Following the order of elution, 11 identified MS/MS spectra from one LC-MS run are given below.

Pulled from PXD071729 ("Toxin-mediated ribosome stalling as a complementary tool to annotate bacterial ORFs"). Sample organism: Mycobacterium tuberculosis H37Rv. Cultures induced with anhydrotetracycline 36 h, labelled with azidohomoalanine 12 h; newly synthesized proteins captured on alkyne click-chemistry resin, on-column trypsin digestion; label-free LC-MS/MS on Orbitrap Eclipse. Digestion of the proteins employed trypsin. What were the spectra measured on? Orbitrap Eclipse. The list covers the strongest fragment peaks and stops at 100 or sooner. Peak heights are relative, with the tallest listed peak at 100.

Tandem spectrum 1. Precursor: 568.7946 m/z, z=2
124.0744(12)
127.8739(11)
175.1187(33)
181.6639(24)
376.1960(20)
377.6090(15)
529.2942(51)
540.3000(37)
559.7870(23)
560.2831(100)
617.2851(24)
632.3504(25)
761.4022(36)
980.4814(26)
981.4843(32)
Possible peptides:
- RAYAVAESNR 0.90
Explained intensity: 63%
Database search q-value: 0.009
Source protein: Glutamyl-tRNA reductase (hemA, P9WMP7)
Matched peaks: 560.2831 = parent-NH3(2+), 761.4022 = b7, 175.1187 = y1, 981.4843 = y9+i, 980.4814 = y9, 632.3504 = b6, 559.7870 = parent-H2O(2+), 376.1960 = y3

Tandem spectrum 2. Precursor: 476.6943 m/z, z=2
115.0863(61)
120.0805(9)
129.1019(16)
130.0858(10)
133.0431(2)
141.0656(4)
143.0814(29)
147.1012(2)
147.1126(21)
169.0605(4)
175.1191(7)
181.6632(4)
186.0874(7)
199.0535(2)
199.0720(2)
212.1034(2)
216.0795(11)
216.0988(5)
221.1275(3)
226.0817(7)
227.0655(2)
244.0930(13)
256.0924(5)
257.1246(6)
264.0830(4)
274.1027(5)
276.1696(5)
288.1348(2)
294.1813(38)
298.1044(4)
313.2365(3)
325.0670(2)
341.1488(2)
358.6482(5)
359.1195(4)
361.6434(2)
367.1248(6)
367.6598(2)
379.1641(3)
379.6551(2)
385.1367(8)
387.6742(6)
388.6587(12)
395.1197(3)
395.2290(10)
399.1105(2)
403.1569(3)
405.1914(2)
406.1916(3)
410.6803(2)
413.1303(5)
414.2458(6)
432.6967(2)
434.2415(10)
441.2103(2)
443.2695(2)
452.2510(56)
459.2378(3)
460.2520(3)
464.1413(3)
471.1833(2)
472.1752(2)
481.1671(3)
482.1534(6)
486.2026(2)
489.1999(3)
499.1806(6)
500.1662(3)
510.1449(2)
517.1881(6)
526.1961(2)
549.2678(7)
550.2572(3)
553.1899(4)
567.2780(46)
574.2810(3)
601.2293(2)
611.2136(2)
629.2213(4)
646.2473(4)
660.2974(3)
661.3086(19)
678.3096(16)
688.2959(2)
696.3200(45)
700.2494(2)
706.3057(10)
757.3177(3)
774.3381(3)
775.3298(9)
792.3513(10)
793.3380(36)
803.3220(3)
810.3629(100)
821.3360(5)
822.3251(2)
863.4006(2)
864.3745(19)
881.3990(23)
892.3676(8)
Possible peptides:
- C[Carbamidomethyl]MSC[Carbamidomethyl]PAAR 0.90
Explained intensity: 8%
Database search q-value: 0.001
Source protein: Arginine deiminase (arcA, P9WQ05)
Matched peaks: 661.3086 = y6, 792.3513 = y7, 775.3298 = y7-NH3, 175.1191 = y1, 387.6742 = y7-H2O(2+), 414.2458 = y4, 264.0830 = a2, 574.2810 = y5, 774.3381 = y7-H2O, 133.0431 = a1
Likely also present: AANEDGTFK, charge 2, m/z 476.72; its peaks: 143.0814 = b2, 147.1126 = y1, 257.1246 = b3, 294.1813 = y2, 395.2290 = y3, 452.2510 = y4, 567.2780 = y5, 696.3200 = y6, 810.3629 = y7, 881.3990 = y8

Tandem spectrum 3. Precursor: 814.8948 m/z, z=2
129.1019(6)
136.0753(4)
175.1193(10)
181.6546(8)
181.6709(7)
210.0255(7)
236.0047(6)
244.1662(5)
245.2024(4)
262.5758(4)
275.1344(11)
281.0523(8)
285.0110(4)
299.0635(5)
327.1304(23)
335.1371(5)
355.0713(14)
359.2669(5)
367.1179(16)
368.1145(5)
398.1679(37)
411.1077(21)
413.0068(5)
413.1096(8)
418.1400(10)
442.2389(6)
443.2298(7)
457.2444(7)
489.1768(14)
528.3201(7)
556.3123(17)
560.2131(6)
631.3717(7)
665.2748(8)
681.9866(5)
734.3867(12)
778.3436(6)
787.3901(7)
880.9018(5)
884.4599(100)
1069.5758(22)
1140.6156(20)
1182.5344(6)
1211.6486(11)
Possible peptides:
- [Acetyl]-TNC[Carbamidomethyl]AAGKPSSGPNLGR 0.90
Explained intensity: 39%
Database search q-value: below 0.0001
Source protein: Conserved protein (Rv3463, I6X7D4)
Matched peaks: 884.4599 = y9, 1069.5758 = y11, 1140.6156 = y12, 489.1768 = b4, 1211.6486 = y13, 418.1400 = b3, 175.1193 = y1, 560.2131 = b5, 442.2389 = y4-NH3

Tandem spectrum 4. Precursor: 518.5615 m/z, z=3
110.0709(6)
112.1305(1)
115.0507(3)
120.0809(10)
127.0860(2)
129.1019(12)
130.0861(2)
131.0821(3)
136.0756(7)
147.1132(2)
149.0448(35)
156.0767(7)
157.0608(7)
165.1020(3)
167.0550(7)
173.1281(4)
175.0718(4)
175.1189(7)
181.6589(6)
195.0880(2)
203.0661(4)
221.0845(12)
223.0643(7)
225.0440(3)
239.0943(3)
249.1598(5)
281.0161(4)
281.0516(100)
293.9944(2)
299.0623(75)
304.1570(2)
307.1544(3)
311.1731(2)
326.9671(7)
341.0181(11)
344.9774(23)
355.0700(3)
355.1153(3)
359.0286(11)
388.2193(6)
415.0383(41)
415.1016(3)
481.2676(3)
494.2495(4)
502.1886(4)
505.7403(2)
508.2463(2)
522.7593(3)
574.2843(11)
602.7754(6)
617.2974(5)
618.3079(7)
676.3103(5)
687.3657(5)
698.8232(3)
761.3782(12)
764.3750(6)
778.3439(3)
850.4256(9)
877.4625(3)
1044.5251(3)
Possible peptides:
- SDFC[Carbamidomethyl]GHYIGESGPK 0.99
Explained intensity: 18%
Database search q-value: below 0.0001
Source protein: ESX-2 secretion system protein EccA2 (eccA2, P9WPH7)
Matched peaks: 129.1019 = y1-H2O, 574.2843 = y6, 120.0809 = imm F, 850.4256 = y8, 136.0756 = imm Y, 388.2193 = y4, 602.7754 = y11(2+), 110.0709 = imm H, 676.3103 = y12(2+), 687.3657 = y7, 175.0718 = a2, 203.0661 = b2, 494.2495 = y9(2+), 522.7593 = y10(2+), 147.1132 = y1, 130.0861 = y1-NH3

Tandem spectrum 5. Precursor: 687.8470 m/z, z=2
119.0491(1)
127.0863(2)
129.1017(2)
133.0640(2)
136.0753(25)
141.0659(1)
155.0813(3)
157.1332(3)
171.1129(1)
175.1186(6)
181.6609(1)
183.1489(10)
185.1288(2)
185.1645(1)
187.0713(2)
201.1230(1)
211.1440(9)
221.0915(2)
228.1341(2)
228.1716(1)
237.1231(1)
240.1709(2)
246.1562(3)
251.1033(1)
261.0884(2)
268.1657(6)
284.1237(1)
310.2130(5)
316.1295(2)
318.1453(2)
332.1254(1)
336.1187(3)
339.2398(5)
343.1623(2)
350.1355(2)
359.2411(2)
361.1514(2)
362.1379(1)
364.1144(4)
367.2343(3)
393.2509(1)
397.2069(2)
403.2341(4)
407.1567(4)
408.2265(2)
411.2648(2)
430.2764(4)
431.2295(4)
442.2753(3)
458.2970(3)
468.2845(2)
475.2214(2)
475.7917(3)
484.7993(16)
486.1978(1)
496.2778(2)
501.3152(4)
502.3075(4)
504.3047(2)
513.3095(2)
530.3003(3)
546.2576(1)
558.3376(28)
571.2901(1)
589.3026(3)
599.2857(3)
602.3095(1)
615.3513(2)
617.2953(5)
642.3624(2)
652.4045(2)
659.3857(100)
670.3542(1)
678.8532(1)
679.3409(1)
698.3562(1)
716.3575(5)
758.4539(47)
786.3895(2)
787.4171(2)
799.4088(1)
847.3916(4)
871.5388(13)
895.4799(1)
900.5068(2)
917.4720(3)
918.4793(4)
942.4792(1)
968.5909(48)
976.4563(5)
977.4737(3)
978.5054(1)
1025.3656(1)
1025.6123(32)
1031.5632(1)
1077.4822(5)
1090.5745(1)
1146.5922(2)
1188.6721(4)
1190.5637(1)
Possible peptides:
- ALLTEMNC[Carbamidomethyl]PLGR 0.90
Explained intensity: 6%
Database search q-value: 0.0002
Source protein: Thymidine phosphorylase (deoA, P9WFS1)
Matched peaks: 175.1186 = y1, 1077.4822 = y9, 716.3575 = y6, 847.3916 = y7, 157.1332 = a2, 442.2753 = y4, 185.1288 = b2, 1190.5637 = y10, 602.3095 = y5, 679.3409 = parent-NH3(2+)
Likely also present: ADYGPLVTGAALAR, charge 2, m/z 687.87; its peaks: 187.0713 = b2, 246.1562 = y2, 350.1355 = b3, 359.2411 = y3, 407.1567 = b4, 430.2764 = y4, 501.3152 = y5, 558.3376 = y6, 617.2953 = b6, 659.3857 = y7, 758.4539 = y8, 871.5388 = y9, 968.5909 = y10, 1025.6123 = y11, 1188.6721 = y12

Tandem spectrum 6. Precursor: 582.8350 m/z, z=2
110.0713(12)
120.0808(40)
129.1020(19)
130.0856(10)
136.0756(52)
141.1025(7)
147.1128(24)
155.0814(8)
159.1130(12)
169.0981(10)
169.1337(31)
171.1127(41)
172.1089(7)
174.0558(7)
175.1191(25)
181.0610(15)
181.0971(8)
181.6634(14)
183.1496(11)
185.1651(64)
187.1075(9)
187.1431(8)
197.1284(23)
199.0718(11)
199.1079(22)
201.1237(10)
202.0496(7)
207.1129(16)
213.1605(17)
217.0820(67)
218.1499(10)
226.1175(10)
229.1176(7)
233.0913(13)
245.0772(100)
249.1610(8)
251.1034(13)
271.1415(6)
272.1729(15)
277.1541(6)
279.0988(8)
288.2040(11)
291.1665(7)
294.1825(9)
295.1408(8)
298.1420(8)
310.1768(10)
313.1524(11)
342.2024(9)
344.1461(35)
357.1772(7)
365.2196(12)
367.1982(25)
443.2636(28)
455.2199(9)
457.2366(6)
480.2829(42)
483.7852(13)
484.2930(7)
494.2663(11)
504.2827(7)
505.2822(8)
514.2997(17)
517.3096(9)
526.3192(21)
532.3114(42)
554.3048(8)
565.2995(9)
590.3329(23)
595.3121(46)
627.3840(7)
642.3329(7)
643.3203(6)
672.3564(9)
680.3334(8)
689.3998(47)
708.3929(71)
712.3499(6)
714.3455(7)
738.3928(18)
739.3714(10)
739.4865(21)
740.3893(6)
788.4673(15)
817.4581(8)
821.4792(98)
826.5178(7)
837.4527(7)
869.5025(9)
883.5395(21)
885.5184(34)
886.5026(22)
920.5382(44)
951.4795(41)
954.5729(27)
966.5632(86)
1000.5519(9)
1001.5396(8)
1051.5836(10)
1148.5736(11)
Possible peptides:
- TPPELLPELR 0.90
Explained intensity: 14%
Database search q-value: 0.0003
Source protein: Carboxylesterase NlhH (nlhH, P9WK87)
Matched peaks: 966.5632 = y8, 532.3114 = y9(2+), 171.1127 = a2, 175.1191 = y1, 199.1079 = b2, 514.2997 = y4, 483.7852 = y8(2+), 288.2040 = y2, 869.5025 = y7, 181.0971 = b2-H2O, 627.3840 = y5
Likely also present: YDPVVWLGSK, charge 2, m/z 582.31; its peaks: 147.1128 = y1, 279.0988 = b2, 291.1665 = y3, 590.3329 = y5, 689.3998 = y6, 788.4673 = y7, 885.5184 = y8, 1000.5519 = y9

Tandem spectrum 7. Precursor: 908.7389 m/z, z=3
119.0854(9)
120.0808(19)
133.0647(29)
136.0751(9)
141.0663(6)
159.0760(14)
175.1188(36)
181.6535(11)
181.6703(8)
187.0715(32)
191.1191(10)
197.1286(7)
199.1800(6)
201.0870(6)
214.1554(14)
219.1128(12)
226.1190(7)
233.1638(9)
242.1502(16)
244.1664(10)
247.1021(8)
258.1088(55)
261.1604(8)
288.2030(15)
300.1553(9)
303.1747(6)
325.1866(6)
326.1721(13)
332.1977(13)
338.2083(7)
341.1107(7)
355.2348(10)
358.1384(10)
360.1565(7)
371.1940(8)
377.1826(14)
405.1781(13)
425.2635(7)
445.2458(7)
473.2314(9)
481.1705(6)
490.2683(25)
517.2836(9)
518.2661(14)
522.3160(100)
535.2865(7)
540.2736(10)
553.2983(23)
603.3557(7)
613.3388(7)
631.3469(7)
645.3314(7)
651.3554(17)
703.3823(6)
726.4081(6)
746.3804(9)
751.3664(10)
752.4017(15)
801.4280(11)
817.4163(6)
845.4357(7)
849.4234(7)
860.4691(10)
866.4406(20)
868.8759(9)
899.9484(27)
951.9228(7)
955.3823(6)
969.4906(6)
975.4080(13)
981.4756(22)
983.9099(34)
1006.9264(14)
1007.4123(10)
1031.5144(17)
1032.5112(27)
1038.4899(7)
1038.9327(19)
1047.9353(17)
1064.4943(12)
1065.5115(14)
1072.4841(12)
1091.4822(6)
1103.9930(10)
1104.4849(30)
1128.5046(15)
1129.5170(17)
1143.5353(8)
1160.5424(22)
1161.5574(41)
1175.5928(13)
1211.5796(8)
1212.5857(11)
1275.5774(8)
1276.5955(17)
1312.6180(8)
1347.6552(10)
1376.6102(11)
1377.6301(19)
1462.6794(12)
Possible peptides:
- GEAFLLQGGDC[Carbamidomethyl]AETFM[Oxidation]DNTEPHIR 0.99
Explained intensity: 42%
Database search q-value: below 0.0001
Source protein: Phospho-2-dehydro-3-deoxyheptonate aldolase AroG (aroG, O53512)
Matched peaks: 522.3160 = y4, 258.1088 = b3, 175.1188 = y1, 187.0715 = b2, 490.2683 = a5, 981.4756 = y8, 866.4406 = y7, 1038.9327 = y18-NH3(2+), 120.0808 = imm F, 1129.5170 = y9+i, 651.3554 = y5, 1128.5046 = y9, 288.2030 = y2, 752.4017 = y6, 159.0760 = a2, 518.2661 = b5, 377.1826 = a4, 405.1781 = b4, 332.1977 = internal-AFL, 1376.6102 = y11, 1212.5857 = y10-CH4SO+i, 355.2348 = internal-LLQ, 1103.9930 = y19(2+), 358.1384 = internal-QGGD, 868.8759 = y14(2+), 1211.5796 = y10-CH4SO, 1275.5774 = y10, 849.4234 = y7-NH3, 425.2635 = y3, 613.3388 = b6-H2O, 631.3469 = b6

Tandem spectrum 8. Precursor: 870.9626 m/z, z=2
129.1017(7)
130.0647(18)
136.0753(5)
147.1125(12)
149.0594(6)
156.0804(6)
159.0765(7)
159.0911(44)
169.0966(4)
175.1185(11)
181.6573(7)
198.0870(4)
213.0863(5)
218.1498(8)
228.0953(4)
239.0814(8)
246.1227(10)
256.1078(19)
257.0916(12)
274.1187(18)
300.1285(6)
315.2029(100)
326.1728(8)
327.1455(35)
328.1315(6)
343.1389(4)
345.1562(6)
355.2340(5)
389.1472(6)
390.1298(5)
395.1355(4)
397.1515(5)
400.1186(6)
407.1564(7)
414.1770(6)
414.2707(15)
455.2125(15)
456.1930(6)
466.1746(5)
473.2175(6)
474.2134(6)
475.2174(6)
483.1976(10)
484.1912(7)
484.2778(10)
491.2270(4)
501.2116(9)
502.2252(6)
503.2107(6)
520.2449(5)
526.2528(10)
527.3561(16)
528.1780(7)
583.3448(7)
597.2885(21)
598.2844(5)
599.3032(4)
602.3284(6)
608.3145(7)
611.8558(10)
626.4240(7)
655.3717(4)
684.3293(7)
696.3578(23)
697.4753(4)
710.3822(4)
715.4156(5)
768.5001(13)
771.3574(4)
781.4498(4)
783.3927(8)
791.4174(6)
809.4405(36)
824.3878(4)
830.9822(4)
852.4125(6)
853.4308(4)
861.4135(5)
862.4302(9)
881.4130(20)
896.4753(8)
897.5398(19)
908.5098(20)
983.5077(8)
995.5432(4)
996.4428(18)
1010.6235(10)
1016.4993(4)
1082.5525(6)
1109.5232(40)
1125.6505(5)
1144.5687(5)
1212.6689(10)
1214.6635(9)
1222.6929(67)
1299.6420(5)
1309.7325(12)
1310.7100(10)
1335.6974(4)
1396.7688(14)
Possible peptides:
- WSASSPDIEAAVLVPAK 0.99
Explained intensity: 50%
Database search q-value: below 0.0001
Source protein: Beta sliding clamp (dnaN, P9WNU1)
Matched peaks: 315.2029 = y3, 1222.6929 = y12, 159.0911 = imm W, 327.1455 = b3-H2O, 597.2885 = internal-PDIEAA, 256.1078 = b2-H2O, 897.5398 = y9, 274.1187 = b2, 527.3561 = y5, 414.2707 = y4, 455.2125 = internal-PDIE, 1396.7688 = y14, 768.5001 = y8, 1309.7325 = y13, 147.1125 = y1, 1010.6235 = y10, 526.2528 = internal-PDIEA, 246.1227 = a2, 611.8558 = y12(2+), 501.2116 = b5-H2O, 218.1498 = y2, 326.1728 = internal-PDI, 129.1017 = y1-H2O, 159.0765 = internal-SA, 626.4240 = y6, 345.1562 = b3, 414.1770 = b4-H2O, 213.0863 = internal-PD, 1125.6505 = y11, 355.2340 = internal-AAVL, 655.3717 = y13(2+), 169.0966 = internal-PA
Likely also present: QYDLILDGTDNFATR, charge 2, m/z 871.42; its peaks: 175.1185 = y1, 407.1564 = b3, 608.3145 = y5, 824.3878 = y7, 881.4130 = y8, 996.4428 = y9, 1109.5232 = y10, 1335.6974 = y12

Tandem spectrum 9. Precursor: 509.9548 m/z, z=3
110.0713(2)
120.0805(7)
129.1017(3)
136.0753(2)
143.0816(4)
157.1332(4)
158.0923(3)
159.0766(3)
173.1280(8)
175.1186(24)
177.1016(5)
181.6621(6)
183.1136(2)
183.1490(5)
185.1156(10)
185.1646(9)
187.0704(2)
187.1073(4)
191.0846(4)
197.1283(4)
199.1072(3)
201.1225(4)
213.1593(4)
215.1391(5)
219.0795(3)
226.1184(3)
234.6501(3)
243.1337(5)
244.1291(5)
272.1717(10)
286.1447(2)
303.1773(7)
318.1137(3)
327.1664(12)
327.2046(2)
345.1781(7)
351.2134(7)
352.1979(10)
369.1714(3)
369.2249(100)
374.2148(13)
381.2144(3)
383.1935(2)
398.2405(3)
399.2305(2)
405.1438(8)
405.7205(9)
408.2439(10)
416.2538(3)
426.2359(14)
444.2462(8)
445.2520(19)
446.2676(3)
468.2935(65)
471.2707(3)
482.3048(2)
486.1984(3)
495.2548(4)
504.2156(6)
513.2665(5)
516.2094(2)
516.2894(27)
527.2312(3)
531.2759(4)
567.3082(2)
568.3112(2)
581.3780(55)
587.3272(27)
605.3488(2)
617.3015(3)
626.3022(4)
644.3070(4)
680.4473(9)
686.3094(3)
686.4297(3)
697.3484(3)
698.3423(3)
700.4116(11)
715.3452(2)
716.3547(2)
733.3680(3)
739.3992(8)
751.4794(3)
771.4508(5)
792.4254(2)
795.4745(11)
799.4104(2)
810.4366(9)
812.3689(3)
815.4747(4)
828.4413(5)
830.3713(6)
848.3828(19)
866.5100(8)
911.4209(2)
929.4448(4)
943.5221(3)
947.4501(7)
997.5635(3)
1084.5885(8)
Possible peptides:
- LEGTLAATALAAAAGAR 0.99
Explained intensity: 23%
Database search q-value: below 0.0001
Source protein: Inactive dihydropteroate synthase 2 (folP2, P9WNC9)
Matched peaks: 587.3272 = y7, 516.2894 = y6, 175.1186 = y1, 445.2520 = y5, 374.2148 = y4, 700.4116 = y8, 810.4366 = b9-H2O, 739.3992 = b8-H2O, 303.1773 = y3, 828.4413 = b9, 215.1391 = a2, 771.4508 = y9, 243.1337 = b2, 943.5221 = y11, 158.0923 = y1-NH3, 383.1935 = b4-H2O, 327.2046 = internal-ALAA, 567.3082 = b6-H2O
Likely also present: SGVTVSMADVLVPPR, charge 3, m/z 509.95; its peaks: 244.1291 = b3, 272.1717 = y2, 345.1781 = b4, 369.2249 = y3, 444.2462 = b5, 468.2935 = y4, 531.2759 = b6, 581.3780 = y5, 680.4473 = y6, 795.4745 = y7, 848.3828 = b9, 866.5100 = y8, 947.4501 = b10, 1084.5885 = y10

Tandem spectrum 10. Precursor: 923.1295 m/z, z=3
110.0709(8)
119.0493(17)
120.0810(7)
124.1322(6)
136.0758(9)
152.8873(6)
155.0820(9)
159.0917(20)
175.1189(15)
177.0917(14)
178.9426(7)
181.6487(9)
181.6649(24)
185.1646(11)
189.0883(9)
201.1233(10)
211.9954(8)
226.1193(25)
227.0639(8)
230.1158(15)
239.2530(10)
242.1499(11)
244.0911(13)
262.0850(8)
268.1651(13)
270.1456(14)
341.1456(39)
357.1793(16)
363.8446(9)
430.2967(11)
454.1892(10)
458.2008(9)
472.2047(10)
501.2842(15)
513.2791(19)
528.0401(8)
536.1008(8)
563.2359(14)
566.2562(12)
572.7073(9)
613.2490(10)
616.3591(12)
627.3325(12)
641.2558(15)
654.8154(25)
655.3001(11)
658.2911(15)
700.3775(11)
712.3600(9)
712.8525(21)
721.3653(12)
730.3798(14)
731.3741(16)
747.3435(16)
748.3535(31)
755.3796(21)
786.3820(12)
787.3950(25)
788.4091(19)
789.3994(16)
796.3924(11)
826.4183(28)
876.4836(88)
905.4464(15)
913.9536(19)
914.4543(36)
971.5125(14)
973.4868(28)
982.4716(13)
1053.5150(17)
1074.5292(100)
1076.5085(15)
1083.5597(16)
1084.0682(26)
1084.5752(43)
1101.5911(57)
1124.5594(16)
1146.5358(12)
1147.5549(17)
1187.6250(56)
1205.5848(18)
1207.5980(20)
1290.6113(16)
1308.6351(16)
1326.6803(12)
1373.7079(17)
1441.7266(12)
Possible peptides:
- TSVLDTVEHAATTPDQPQPYGELGLK 0.90
Explained intensity: 31%
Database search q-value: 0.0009
Source protein: Phosphoribosylformylglycinamidine synthase subunit PurL (purL, P9WHL7)
Matched peaks: 876.4836 = y8, 1101.5911 = y10, 1084.5752 = y10-NH3, 341.1456 = internal-PDQ, 654.8154 = b13-H2O(2+), 712.8525 = y13-NH3(2+), 1207.5980 = b12-H2O, 1053.5150 = b10, 1124.5594 = b11, 1308.6351 = b13-H2O, 1076.5085 = b20(2+), 270.1456 = b3-H2O, 982.4716 = b9, 1441.7266 = y13, 566.2562 = internal-PDQPQ, 616.3591 = y6, 721.3653 = y13(2+), 1326.6803 = y12-H2O, 430.2967 = y4, 712.3600 = b14(2+), 136.0758 = imm Y, 189.0883 = b2, 110.0709 = imm H

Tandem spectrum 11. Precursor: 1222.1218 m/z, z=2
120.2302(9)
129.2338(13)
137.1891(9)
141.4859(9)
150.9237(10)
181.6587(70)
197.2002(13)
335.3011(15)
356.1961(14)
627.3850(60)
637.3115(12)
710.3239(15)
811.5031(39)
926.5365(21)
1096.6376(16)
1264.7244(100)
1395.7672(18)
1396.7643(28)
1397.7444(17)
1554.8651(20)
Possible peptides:
- LGGQWGGAYGTMPAGLDLAPILER 0.90
Explained intensity: 61%
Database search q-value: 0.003
Source protein: Probable acyl-CoA dehydrogenase FadE8 (fadE8, I6X9J0)
Matched peaks: 1264.7244 = y12, 627.3850 = y5, 811.5031 = y7, 1396.7643 = y13+i, 926.5365 = y8, 1395.7672 = y13, 1096.6376 = y10, 710.3239 = b8-NH3, 356.1961 = b4